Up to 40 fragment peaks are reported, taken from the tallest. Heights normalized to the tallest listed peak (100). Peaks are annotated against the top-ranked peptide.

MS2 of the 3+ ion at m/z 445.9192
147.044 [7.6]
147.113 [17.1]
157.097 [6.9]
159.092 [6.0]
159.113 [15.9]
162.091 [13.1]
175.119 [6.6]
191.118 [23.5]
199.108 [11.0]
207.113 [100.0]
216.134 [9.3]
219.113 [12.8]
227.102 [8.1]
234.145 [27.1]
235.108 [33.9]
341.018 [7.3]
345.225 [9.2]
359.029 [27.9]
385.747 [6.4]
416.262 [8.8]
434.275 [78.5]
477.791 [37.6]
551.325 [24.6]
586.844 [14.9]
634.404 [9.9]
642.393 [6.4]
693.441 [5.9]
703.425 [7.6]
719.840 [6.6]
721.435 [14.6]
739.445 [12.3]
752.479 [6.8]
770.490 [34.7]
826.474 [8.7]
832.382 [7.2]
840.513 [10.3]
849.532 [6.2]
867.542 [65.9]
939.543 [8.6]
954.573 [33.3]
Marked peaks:
y1+ +K 147.113
y2+ +S 234.145
y7+ 770.490
y7++ 385.747
y8+ +P 867.542
y8++ 434.275
y9+ +S 954.573
y9++ 477.791
y10++ +F 551.325
y11++ +A 586.844
b2+ +YA 235.108
y2-H2O+ 216.134
y7-H2O+ 752.479
y8-H2O+ 849.532
a2+ 207.113
int(AF-CO) 191.118
int(AF) 219.113
int(PPRGLL) 634.404
Possible sequences:
#1 YAFSPPRGLLSK [confident, 99%]
Formula: C63H98N16O16
Bond coverage: 7 of 11
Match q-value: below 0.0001
Protein: Diacylglycerol lipase-beta (Daglb, Q91WC9)
Residues: 466-477
Organism: Mus musculus

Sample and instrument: Take into account that no protease digestion was applied to these peptides. Data acquired on Q Exactive.